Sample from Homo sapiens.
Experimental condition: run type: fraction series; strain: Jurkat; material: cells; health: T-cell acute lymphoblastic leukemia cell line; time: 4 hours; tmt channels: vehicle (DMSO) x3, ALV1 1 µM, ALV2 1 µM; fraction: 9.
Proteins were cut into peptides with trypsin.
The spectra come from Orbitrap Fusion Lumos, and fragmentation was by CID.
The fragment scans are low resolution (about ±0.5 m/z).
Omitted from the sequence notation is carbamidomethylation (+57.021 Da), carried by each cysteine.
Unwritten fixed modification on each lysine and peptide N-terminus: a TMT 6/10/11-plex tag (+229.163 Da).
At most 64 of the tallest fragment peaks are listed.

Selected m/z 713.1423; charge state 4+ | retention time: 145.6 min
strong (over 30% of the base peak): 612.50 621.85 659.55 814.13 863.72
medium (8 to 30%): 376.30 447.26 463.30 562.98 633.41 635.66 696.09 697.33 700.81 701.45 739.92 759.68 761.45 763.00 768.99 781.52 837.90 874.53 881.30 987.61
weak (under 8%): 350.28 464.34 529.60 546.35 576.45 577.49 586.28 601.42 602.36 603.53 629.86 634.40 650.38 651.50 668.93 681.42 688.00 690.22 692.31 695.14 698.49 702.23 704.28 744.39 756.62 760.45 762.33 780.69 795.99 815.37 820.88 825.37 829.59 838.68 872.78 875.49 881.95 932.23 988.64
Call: VMRPGVCLQLQDVHLLQSVGGGTR [confident, 99%]
Mods: only the fixed ones; Elemental formula: C119[13C]4H210N37[15N]O35S2; Theoretical neutral mass: 2848.5367 Da; Source protein: CST complex subunit CTC1 (CTC1, Q2NKJ3); Protein positions: 394-417; Species: Homo sapiens; Residues the ladder does not order: V1-D12, G20-R24
Fragment matches: 447.26 -> y5, 546.35 -> y6, 562.98 -> y11^2 or b8-H2O^2, 612.50 -> y12^2, 621.85 -> b14^3, 633.41 -> y7, 634.40 -> y7 isotope, 659.55 -> b15^3, 697.33 -> b16^3, 744.39 -> y8-NH3, 761.45 -> y8, 762.33 -> y8 isotope, 768.99 -> b18^3, 781.52 -> y15-H2O^2, 814.13 -> b12^2, 863.72 -> b13^2, 874.53 -> y9, 875.49 -> y9 isotope, 932.23 -> b14^2, 987.61 -> y10